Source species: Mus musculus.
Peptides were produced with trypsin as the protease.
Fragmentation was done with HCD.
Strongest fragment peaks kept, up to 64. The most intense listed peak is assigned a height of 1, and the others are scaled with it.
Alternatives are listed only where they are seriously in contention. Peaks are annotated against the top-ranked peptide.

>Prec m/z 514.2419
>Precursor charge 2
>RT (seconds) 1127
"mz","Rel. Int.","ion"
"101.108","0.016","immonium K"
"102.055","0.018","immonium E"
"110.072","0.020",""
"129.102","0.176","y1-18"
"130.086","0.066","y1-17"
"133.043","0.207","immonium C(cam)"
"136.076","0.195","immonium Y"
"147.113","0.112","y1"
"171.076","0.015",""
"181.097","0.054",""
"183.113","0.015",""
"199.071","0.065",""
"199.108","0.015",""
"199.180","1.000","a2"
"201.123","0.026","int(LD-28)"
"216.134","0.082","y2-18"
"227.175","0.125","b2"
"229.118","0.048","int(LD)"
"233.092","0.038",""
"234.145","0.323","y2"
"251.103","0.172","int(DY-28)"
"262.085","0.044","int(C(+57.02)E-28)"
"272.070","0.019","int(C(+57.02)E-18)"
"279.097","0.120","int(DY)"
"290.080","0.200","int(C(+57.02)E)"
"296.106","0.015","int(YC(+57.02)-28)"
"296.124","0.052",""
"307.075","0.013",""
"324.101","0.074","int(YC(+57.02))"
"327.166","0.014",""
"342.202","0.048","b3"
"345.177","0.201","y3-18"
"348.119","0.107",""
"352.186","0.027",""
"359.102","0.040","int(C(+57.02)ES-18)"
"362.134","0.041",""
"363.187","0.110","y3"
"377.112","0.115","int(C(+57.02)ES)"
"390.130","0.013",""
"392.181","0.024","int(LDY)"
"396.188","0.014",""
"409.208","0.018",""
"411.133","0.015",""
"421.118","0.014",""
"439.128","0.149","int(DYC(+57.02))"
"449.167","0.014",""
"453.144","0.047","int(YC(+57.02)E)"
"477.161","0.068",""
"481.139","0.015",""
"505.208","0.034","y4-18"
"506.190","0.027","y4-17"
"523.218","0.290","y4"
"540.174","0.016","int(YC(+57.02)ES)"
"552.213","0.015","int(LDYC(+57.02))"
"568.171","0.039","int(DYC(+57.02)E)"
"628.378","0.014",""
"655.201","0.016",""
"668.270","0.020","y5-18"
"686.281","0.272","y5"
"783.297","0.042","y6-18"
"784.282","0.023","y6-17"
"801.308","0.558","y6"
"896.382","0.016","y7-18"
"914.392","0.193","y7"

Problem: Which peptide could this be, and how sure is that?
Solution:
1) LLDYC(+57.02)ESK: very high

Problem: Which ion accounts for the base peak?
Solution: At m/z 199.180: a2, corresponding to the first 2 residues (LL), charge 1+, minus CO.

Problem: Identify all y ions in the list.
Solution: y1, y2, y3, y4, y5, y6 and y7.

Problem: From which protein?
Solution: Aldo-keto reductase family 1 member C13 (Akr1c13, Q8VC28), residues 202 to 209.